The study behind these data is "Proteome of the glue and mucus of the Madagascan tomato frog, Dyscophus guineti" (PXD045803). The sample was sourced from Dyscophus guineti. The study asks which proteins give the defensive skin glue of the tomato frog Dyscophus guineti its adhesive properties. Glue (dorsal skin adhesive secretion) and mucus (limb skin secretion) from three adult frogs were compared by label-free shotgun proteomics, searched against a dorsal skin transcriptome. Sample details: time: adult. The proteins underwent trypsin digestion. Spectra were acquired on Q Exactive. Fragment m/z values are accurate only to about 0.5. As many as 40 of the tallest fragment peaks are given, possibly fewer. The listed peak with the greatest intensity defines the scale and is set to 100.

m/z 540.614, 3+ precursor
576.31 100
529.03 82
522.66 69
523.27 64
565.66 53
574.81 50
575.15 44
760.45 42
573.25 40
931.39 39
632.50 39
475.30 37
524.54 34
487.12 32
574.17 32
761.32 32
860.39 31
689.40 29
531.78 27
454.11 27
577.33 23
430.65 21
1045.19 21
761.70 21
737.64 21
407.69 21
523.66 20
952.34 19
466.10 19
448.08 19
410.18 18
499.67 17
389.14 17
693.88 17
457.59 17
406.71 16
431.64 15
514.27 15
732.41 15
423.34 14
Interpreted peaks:
y(4): 475.30
y(5) +T: 576.31
y(6) +I: 689.40
y(7) +A: 760.45
y(10)++ +PYQ: 574.81
y(11)++ +D: 632.50
b(6): 732.41
b(7) +Q: 860.39
b(7)++: 430.65
b(8) +A: 931.39
b(8)++: 466.10
b(9)++ +I: 522.66
b(10)++ +T: 573.25
b(12)++ +IQ: 693.88
b(4)-H2O: 454.11
y(5) 13C: 577.33
Peptide candidates:
#1 ENLDPYQAITIQSK	almost certain, 99%
Mods: none; Molecular formula: C71H114N18O25; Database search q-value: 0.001; From protein: PRIT domain-containing protein (A0AAU7BBB6); Precursor neutral mass: 1618.820 Da